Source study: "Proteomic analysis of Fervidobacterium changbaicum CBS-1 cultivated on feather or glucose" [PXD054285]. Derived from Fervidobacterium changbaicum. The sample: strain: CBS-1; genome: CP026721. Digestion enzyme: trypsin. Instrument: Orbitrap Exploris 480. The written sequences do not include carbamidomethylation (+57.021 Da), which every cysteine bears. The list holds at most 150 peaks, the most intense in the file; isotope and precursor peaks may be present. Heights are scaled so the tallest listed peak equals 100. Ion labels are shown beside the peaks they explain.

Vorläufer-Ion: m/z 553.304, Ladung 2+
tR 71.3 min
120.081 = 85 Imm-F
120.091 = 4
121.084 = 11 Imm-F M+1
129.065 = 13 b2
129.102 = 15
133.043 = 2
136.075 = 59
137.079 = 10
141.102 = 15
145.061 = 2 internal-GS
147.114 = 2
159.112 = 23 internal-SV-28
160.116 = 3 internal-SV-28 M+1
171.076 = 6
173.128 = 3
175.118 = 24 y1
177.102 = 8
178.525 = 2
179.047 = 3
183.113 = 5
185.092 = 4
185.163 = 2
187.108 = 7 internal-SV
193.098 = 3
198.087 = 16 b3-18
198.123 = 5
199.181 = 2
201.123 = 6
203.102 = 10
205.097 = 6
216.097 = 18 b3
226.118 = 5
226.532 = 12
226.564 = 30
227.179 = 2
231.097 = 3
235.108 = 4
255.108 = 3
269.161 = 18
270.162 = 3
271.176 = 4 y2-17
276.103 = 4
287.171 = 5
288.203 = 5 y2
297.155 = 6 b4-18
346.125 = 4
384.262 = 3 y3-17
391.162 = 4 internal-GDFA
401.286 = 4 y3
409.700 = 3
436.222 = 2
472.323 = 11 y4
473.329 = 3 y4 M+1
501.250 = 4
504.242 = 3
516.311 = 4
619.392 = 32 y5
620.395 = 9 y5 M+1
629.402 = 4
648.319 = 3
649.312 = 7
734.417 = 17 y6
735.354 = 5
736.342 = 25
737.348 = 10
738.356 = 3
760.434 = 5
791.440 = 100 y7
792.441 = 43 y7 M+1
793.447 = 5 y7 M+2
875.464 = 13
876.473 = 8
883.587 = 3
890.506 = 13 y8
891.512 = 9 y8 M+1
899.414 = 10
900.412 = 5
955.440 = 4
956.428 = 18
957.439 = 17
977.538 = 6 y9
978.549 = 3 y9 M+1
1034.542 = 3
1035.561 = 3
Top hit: AGSVGDFALLR
Posterior probability: 99%
Alternative assignments: none
Formula: C49H80N14O15 | Explained intensity: 53% | Cleavages seen: 9 of 10 | Source protein: Glutamate--tRNA ligase (gltX, A0ABX5QQB2) | Observed mass: 1104.593 Da | Residues whose order the peaks leave open: A1-G2